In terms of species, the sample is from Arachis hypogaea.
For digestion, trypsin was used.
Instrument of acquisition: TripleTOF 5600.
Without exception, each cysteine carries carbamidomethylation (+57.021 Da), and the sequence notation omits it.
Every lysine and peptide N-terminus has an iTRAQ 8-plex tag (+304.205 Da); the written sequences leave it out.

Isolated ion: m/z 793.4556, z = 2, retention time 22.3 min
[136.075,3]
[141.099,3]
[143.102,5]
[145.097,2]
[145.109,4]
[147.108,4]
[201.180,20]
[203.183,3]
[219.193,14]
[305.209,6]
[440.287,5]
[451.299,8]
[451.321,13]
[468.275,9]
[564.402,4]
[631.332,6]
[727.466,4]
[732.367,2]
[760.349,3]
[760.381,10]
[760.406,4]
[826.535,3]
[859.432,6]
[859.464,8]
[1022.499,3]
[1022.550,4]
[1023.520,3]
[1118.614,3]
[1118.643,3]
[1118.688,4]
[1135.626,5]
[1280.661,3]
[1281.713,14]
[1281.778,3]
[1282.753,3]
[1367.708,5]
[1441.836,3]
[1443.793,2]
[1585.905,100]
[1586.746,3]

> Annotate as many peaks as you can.
136.075: imm. Y; 440.287: a1; 451.321: y1; 468.275: b1; 564.402: y2; 631.332: b2; 727.466: y3; 760.381: b3; 826.535: y4; 1022.499: b5; 1118.643: y6; 1585.905: precursor

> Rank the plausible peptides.
#1 YYEVYIK 99%

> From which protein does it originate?
DNA replication licensing factor MCM7 (Ahy_A06g027112, A0A445CMT0), residues 722 to 728 (shared; other genes: 1).